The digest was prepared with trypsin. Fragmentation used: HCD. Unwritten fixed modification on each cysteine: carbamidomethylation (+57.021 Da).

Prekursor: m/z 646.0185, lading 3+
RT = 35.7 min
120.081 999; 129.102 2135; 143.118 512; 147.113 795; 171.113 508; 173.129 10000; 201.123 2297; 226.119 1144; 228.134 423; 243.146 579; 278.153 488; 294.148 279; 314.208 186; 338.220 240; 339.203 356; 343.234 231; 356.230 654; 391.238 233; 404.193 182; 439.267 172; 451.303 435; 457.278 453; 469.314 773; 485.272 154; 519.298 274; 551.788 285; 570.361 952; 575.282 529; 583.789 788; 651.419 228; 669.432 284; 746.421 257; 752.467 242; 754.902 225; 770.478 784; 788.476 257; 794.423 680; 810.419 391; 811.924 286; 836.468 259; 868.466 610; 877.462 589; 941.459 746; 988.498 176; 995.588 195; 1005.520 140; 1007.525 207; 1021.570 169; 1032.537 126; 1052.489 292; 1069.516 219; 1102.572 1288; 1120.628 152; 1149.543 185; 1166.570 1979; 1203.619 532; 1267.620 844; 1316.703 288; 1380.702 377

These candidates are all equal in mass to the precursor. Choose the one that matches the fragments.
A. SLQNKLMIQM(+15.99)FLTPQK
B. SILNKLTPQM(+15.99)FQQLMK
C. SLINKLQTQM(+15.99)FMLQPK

Answer: B
The number of matched b and y ions is 4 for A, 19 for B and 9 for C.

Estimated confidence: secure, 99%
Annotation: 173.13 [a2], 201.12 [b2], 129.10 [y1-H2O], 1166.57 [y9], 1102.57 [y9-CH4SO], 226.12 [internal PQ], 120.08 [Imm-F], 1267.62 [y10], 147.11 [y1], 583.79 [y9 2+], 770.48 [b7], 469.31 [internal ILNK], 941.46 [y7], 794.42 [y6], 356.23 [internal LNK], 868.47 [y14 2+], 877.46 [y7-CH4SO], 243.15 [internal NK], 1203.62 [y10-CH4SO], 278.15 [y2], 457.28 [internal NKLT], 228.13 [internal LN], 1380.70 [y11], 1052.49 [y8-NH3], 1316.70 [y11-CH4SO], 811.92 [y13 2+], 551.79 [y9-CH4SO 2+], 669.43 [b6], 519.30 [y4], 836.47 [y14-CH4SO 2+], 752.47 [b7-H2O], 391.24 [y3], 343.23 [internal KLT], 651.42 [b6-H2O], 754.90 [y12 2+], 1069.52 [y8], 995.59 [b9], 314.21 [b3], 1149.54 [y9-NH3], 404.19 [internal FQQ], 1005.52 [y8-CH4SO]